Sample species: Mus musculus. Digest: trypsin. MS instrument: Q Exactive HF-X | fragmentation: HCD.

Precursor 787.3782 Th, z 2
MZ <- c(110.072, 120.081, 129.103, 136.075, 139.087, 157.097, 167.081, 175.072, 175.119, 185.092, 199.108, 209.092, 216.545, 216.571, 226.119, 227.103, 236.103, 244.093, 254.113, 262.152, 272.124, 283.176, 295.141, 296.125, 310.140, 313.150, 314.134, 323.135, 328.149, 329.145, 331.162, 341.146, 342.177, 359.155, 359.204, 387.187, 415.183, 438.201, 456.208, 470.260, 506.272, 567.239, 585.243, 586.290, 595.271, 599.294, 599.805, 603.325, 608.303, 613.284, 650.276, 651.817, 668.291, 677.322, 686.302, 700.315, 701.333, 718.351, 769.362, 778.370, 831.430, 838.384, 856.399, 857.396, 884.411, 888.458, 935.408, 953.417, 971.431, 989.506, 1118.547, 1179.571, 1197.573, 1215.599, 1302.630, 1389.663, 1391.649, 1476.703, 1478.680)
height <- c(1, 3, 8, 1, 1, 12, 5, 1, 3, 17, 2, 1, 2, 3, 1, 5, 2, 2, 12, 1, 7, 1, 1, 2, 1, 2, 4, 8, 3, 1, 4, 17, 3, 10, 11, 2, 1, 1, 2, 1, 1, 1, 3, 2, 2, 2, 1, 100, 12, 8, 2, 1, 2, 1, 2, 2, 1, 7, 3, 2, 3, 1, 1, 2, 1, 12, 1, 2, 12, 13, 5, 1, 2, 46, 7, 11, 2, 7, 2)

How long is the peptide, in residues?
15 residues long.

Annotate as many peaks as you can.
immonium F (120.081) | a2 (157.097) | b2-H2O (167.081) | internal SS (175.072) | y1 (175.119) | b2 (185.092) | internal PE-CO (199.108) | internal PE-H2O (209.092) | internal PE (227.103) | b3-H2O (254.113) | y2 (262.152) | b3 (272.124) | internal SPE-H2O (296.125) | internal PET-H2O (310.140) | internal SPE (314.134) | internal PET (328.149) | a4 (331.162) | b4-H2O (341.146) | y3-NH3 (342.177) | b4 (359.155) | y3 (359.204) | internal TGLD (387.187) | internal SPET (415.183) | b5-H2O (438.201) | b5 (456.208) | y4 (506.272) | b6-H2O (567.239) | y11-H2O^2 (599.294) | y5 (603.325) | y11^2 (608.303) | internal PETGLD (613.284) | y12^2 (651.817) | b7-H2O (668.291) | b7 (686.302) | y6 (718.351) | precursor-H2O^2 (778.370) | y7 (831.430) | b9 (856.399) | y8 (888.458) | b10-H2O (953.417) | b10 (971.431) | y9 (989.506) | y10 (1118.547) | y11 (1215.599) | y12 (1302.630) | y13 (1389.663) | y14 (1476.703)

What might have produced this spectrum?
PSSSPETGLDPFPSR
Assignment confidence: 99%